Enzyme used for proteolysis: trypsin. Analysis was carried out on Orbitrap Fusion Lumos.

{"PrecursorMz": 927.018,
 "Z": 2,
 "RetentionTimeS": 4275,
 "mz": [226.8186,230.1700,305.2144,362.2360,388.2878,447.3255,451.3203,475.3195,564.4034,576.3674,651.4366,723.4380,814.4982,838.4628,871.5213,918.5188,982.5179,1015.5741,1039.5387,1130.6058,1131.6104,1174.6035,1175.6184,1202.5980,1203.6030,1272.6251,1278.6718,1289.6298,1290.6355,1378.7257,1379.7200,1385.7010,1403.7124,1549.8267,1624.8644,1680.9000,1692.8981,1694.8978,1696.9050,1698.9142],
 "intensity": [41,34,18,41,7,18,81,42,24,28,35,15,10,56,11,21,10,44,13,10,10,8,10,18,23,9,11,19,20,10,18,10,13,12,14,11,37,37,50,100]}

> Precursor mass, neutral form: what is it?
1852.021 Da, found by subtracting 1.00728 from the m/z and multiplying the difference by 2.

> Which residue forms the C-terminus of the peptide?
Lysine, symbol K.

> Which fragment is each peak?
m/z 451.3203: y1 +K[TMTpro]
m/z 564.4034: y2 +I
m/z 651.4366: y3 +S
m/z 814.4982: y4 +Y
m/z 871.5213: y5 +G
m/z 1015.5741: y7 +SG
m/z 1130.6058: y8 +D
m/z 1378.7257: y10 +TF
m/z 362.2360: b1 +[TMTpro]-G
m/z 475.3195: b2 +I
m/z 576.3674: b3 +T
m/z 723.4380: b4 +F
m/z 838.4628: b5 +D
m/z 982.5179: b7 +SG
m/z 1039.5387: b8 +G
m/z 1202.5980: b9 +Y
m/z 1289.6298: b10 +S
m/z 447.3255: a2
m/z 1174.6035: a9
m/z 305.2144: tag ion
m/z 1131.6104: y8 13C
m/z 1203.6030: b9 13C
m/z 1290.6355: b10 13C

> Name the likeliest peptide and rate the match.
1. [TMTpro]-GITFDSGGYSIK[TMTpro] (confident)

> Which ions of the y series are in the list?
y1, y2, y3, y4, y5, y7, y8 and y10.

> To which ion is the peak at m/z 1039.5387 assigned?
Assignment for m/z 1039.5387: b8, i.e. the first 8 residues (GITFDSGG), charge 1+.

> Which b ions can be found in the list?
b1, b2, b3, b4, b5, b7, b8, b9 and b10.